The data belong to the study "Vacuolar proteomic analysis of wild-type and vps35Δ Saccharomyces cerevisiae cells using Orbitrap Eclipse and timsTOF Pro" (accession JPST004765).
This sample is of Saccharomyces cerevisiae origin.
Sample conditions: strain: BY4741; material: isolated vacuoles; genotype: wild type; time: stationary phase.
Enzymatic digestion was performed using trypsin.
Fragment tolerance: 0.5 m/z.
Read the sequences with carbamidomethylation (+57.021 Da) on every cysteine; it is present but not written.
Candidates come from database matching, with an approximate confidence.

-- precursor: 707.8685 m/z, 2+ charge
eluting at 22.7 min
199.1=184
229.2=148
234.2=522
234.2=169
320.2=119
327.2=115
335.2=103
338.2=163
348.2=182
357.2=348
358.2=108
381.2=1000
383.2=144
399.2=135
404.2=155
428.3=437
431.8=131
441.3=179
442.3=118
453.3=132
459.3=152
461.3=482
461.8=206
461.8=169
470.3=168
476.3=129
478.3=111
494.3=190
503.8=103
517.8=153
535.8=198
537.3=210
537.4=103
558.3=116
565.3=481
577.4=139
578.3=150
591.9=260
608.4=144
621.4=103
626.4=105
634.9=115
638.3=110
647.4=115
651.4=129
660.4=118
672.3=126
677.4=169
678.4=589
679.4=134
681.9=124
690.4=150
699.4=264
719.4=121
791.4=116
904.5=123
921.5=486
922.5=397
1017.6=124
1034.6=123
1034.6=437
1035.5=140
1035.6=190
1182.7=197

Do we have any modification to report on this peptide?
No, nothing to report.

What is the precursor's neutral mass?
1413.722 Da, from (m/z − 1.00728) × 2.

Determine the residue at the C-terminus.
The residue is glutamine (Q).

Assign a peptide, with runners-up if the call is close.
LHSNILNEIFSQ, 99%

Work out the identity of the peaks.
234.2,y2
320.2,b3-H2O
338.2,b3
381.2,y3
461.3,b8++
476.3,y4-H2O
494.3,y4
537.3,a5
565.3,b5
651.4,y11++
660.4,b6-H2O
678.4,b6
679.4,b6 isotope
719.4,y6-H2O
904.5,b8-NH3
921.5,b8
1017.6,b9-NH3
1034.6,b9
1035.5,b9 isotope